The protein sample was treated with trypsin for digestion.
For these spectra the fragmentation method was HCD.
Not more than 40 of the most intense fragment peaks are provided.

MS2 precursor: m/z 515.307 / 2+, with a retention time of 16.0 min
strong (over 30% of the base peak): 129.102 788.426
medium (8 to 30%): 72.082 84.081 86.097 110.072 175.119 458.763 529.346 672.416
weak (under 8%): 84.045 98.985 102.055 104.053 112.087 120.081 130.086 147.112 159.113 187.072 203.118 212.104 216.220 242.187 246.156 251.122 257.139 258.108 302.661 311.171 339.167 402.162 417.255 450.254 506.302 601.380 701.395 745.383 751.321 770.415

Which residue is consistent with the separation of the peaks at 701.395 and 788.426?
The two peaks differ by 87.031; this matches serine (S), residue mass 87.032.

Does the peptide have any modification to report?
None.

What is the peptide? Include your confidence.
{"IKSGDAAIVR": 0.99}

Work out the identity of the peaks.
| m/z | ion |
|---|---|
| 788.426 | y8 |
| 84.081 | imm. K-NH3 |
| 86.097 | imm. L/I |
| 529.346 | y5 |
| 175.119 | y1 |
| 72.082 | imm. V |
| 458.763 | y9++ |
| 701.395 | y7 |
| 258.108 | internal DAA |
| 242.187 | b2 |
| 770.415 | y8-H2O |
| 450.254 | y9-NH3++ |
| 506.302 | prec-H2O++ |
| 112.087 | imm. R-NH3 |

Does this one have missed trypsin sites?
Yes, 1; the enzyme did not cut after K2.